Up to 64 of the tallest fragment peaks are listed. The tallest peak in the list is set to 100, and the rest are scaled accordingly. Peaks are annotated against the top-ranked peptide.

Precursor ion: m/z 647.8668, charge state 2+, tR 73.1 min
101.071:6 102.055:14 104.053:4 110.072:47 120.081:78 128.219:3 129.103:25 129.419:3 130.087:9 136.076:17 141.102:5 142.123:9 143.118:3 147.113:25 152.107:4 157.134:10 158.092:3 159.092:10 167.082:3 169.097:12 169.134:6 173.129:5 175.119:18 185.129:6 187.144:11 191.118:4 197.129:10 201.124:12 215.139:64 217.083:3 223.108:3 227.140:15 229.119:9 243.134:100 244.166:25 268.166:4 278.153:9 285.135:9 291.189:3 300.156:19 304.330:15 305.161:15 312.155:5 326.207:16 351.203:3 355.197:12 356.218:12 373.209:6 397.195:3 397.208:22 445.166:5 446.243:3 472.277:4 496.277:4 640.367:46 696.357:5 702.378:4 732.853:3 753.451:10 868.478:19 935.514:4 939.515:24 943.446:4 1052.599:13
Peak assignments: 147.11: y1, 244.17: y2, 373.21: y3, 472.28: y4, 640.37: y6, 753.45: y7, 868.48: y8, 939.52: y9, 1052.60: y10, 243.13: b2, 356.22: b3, 129.10: y1-H2O, 130.09: y1-NH3, 227.14: y2-NH3, 355.20: y3-H2O, 215.14: a2, 141.10: internal PA-CO, 157.13: internal LA-CO, 169.10: internal PA, 185.13: internal LA, 201.12: internal DL-CO, 229.12: internal DL, 268.17: internal PAV, 300.16: internal LAD, 397.21: internal ADLP, 102.06: immonium E
Best match: LELADLPAVEPK
Certainty: confident
Other possibilities: none in contention
Modifications: none
Formula: C59H99N13O19
Calculated monoisotopic mass: 1293.7180 Da
Bonds covered: 9 of 11
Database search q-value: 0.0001
Precursor neutral mass: 1293.719 Da

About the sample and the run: Cleaved with trypsin. Which instrument? Q Exactive.